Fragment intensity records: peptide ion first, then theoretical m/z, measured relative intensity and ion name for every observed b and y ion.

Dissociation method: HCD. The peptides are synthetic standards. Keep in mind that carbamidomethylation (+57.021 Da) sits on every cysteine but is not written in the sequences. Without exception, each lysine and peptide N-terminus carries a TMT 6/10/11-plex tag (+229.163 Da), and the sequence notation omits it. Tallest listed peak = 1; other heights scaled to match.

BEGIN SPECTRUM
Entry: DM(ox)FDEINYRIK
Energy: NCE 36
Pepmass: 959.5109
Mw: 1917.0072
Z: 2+
{345.1971, 0.740} b1;{376.2757, 0.630} y1;{489.3598, 0.230} y2;{492.2325, 0.070} b2;{518.3292, 0.110} y6(2+)
{582.8505, 0.600} y7(2+);{639.3010, 0.030} b3;{640.3640, 0.050} y8(2+);{645.4609, 0.110} y3;{713.8983, 0.080} y9(2+)
{715.3346, 0.110} b9(2+);{754.3279, 0.140} b4;{787.4160, 0.070} y10(2+);{808.5242, 0.150} y4;{883.3705, 0.090} b5
{922.5671, 0.190} y5;{996.4546, 0.040} b6;{1035.6512, 0.350} y6;{1110.4974, 0.030} b7;{1164.6938, 1.000} y7
{1279.7208, 0.240} y8;{1426.7892, 0.230} y9
END SPECTRUM

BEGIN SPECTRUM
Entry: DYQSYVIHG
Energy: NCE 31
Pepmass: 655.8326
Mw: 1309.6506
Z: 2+
{213.0982, 0.850} y2;{326.1823, 0.150} y3;{345.1971, 0.040} b1;{425.2507, 0.020} y4;{508.2605, 0.040} b2
{618.3165, 0.090} b8(2+);{636.3190, 0.120} b3;{723.3511, 0.270} b4;{886.4144, 0.680} b5;{966.4680, 0.010} y8
{985.4828, 1.000} b6;{1098.5669, 0.590} b7
END SPECTRUM

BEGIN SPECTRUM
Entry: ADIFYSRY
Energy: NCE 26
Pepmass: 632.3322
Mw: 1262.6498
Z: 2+
{182.0812, 0.120} y1;{301.2073, 0.170} b1;{338.1823, 0.030} y2;{416.2343, 0.970} b2;{425.2143, 0.030} y3
{529.3184, 0.260} b3;{541.7952, 1.000} b7(2+);{588.2776, 0.080} y4;{676.3867, 0.620} b4;{735.3461, 0.140} y5
{839.4501, 0.410} b5;{848.4301, 0.880} y6;{926.4821, 0.230} b6;{963.4570, 0.210} y7
END SPECTRUM

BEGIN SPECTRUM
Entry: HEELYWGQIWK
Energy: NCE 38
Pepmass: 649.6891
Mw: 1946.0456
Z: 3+
{248.6395, 0.020} b2(2+);{281.6812, 0.020} y2(2+);{313.1608, 0.150} b3(2+);{338.2232, 0.010} y3(2+);{367.2291, 0.100} b1
{369.7028, 0.210} b4(2+);{376.2757, 0.550} y1;{451.2345, 0.050} b5(2+);{496.2717, 0.090} b2;{544.2742, 0.080} b6(2+)
{562.3550, 1.000} y2;{572.7849, 0.200} b7(2+);{625.3143, 0.330} b3;{636.8141, 0.020} b8(2+);{675.4391, 0.220} y3
{738.3984, 0.400} b4;{803.4977, 0.040} y4;{860.5192, 0.110} y5;{901.4617, 0.330} b5;{1046.5985, 0.020} y6
{1087.5410, 0.020} b6;{1144.5625, 0.040} b7;{1272.6211, 0.020} b8
END SPECTRUM

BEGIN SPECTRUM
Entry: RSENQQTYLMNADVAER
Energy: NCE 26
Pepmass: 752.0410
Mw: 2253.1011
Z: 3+
{474.2671, 0.500} y4;{537.2805, 0.500} b7(2+);{618.8121, 1.000} b8(2+);{675.3542, 1.000} b9(2+);{774.3741, 0.500} y7
{890.9279, 1.000} b13(2+);{891.4098, 1.000} y15(2+);{905.4146, 1.000} y8
END SPECTRUM

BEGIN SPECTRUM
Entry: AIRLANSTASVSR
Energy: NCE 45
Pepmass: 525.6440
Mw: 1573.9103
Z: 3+
{175.1190, 1.000} y1;{262.1510, 0.160} y2;{285.6999, 0.210} b3(2+);{301.2073, 0.420} b1;{361.2194, 0.090} y3
{377.7605, 0.040} b5(2+);{414.2914, 0.370} b2;{434.7820, 0.100} b6(2+);{448.2514, 0.280} y4;{478.2979, 0.110} b7(2+)
{519.2885, 0.400} y5;{528.8218, 0.310} b8(2+);{564.3403, 0.250} b9(2+);{570.3925, 0.020} b3;{581.3204, 0.030} y11(2+)
{607.8564, 0.190} b10(2+);{620.3362, 0.240} y6;{637.8624, 0.020} y12(2+);{657.3906, 0.010} b11(2+);{700.9066, 0.080} b12(2+)
{707.3682, 0.240} y7;{754.5137, 0.020} b5;{821.4112, 0.220} y8;{868.5566, 0.020} b6;{892.4483, 0.250} y9
{955.5886, 0.020} b7;{1005.5323, 0.170} y10;{1214.7054, 0.040} b10
END SPECTRUM

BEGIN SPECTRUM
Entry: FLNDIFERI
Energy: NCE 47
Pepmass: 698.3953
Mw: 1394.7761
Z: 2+
{132.1019, 0.020} y1;{288.2030, 0.170} y2;{377.2386, 0.390} b1;{417.2456, 0.030} y3;{490.3227, 0.160} b2
{564.3140, 0.430} y4;{604.3656, 0.180} b3;{677.3981, 0.190} y5;{719.3926, 1.000} b4;{832.4766, 0.110} b5
{906.4680, 0.080} y7;{979.5450, 0.020} b6;{1019.5520, 0.010} y8
END SPECTRUM

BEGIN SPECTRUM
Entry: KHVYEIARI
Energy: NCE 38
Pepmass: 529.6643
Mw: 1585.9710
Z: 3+
{132.1019, 0.100} y1;{288.2030, 0.070} y2;{294.2177, 0.290} b1(2+);{359.2401, 0.150} y3;{362.7471, 0.810} b2(2+)
{412.2813, 0.440} b3(2+);{472.3242, 0.200} y4;{493.8130, 0.230} b4(2+);{558.3343, 1.000} b5(2+);{587.4281, 0.210} b1
{601.3668, 0.170} y5;{614.8763, 0.340} b6(2+);{650.3949, 0.290} b7(2+);{764.4301, 0.400} y6;{863.4985, 0.130} y7
{1000.5574, 0.120} y8
END SPECTRUM